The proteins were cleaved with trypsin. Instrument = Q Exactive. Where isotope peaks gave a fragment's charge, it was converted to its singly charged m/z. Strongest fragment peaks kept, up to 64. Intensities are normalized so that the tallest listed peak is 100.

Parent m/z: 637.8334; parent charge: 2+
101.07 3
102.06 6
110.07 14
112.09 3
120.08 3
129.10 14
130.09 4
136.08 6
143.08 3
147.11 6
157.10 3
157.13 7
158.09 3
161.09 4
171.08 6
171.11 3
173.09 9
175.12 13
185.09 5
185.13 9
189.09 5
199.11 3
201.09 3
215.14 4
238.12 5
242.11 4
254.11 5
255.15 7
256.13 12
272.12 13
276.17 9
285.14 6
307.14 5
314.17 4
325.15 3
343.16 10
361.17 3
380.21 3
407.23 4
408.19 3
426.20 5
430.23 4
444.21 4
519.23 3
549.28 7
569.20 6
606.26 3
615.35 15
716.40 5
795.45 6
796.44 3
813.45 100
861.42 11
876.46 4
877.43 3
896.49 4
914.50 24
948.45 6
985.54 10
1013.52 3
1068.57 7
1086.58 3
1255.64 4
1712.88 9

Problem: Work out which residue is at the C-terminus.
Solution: Arginine, written R.

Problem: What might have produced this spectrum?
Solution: TSTATPTPLETR (prob. 99%)

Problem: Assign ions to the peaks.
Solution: 175.12 is y1 | 276.17 is y2 | 615.35 is y5 | 716.40 is y6 | 813.45 is y7 | 407.23 is y7^2+ | 914.50 is y8 | 985.54 is y9 | 1086.58 is y10 | 189.09 is b2 | 361.17 is b4 | 158.09 is y1-NH3 | 896.49 is y8-H2O | 1068.57 is y10-H2O | 171.08 is b2-H2O | 272.12 is b3-H2O | 343.16 is b4-H2O | 444.21 is b5-H2O | 161.09 is a2 | 171.11 is int(TP-CO) | 173.09 is int(TA) | 199.11 is int(TP) | 102.06 is immonium E | 112.09 is immonium R-NH3

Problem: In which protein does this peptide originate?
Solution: Phospholipid-transporting ATPase, putative (Tb11.52.0018, Q382N5), residues 306 to 317.

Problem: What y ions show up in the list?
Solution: y1, y2, y5, y6, y7, y8, y9 and y10.